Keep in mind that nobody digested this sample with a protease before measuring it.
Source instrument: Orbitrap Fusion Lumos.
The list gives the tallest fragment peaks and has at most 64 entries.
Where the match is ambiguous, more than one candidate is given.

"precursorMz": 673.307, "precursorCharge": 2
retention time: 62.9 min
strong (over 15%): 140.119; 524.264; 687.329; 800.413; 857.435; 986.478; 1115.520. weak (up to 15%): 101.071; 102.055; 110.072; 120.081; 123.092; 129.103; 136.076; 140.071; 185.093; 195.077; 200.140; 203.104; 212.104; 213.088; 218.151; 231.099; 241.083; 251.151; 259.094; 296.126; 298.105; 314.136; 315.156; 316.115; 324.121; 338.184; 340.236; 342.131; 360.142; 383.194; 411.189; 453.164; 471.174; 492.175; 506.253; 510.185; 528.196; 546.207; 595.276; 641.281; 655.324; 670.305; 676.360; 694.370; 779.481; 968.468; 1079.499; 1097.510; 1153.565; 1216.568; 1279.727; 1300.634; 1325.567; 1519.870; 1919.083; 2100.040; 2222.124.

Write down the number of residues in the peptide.
The peptide has 10 residues.

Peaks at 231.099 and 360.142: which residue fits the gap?
It works out to 129.043, which fits glutamate (E) (residue mass 129.043).

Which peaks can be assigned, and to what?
[(338.184, "y2 +RY"), (524.264, "y3 +W"), (687.329, "y4 +Y"), (800.413, "y5 +I"), (857.435, "y6 +G"), (986.478, "y7 +E"), (1115.520, "y8 +E"), (1216.568, "y9 +T"), (231.099, "b2 +ET"), (360.142, "b3 +E"), (546.207, "b5 +EG"), (506.253, "y3-H2O"), (670.305, "y4-NH3"), (968.468, "y7-H2O"), (1097.510, "y8-H2O"), (213.088, "b2-H2O"), (342.131, "b3-H2O"), (471.174, "b4-H2O"), (528.196, "b5-H2O"), (641.281, "b6-H2O"), (102.055, "a1"), (203.104, "a2"), (241.083, "int EE-H2O"), (259.094, "int EE"), (298.105, "int EEG-H2O"), (316.115, "int EEG"), (136.076, "Imm-Y")]

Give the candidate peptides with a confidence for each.
ETEEGIYWRY
Confidence in the match: near certain
Also possible: none

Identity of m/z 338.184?
m/z 338.184 represents y2, namely the last 2 residues (RY), charge 1+.

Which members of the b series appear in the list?
b2, b3 and b5.

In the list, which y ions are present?
y2, y3, y4, y5, y6, y7, y8 and y9.